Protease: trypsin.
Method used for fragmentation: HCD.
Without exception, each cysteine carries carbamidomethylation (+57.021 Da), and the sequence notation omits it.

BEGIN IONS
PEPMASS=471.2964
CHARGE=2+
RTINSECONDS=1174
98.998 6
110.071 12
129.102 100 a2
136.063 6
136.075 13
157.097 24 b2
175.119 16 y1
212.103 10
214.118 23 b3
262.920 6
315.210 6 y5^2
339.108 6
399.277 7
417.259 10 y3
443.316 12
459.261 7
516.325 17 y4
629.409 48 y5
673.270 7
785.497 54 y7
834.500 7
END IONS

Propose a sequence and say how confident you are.
GVGVLVNKR
Match confidence: 99%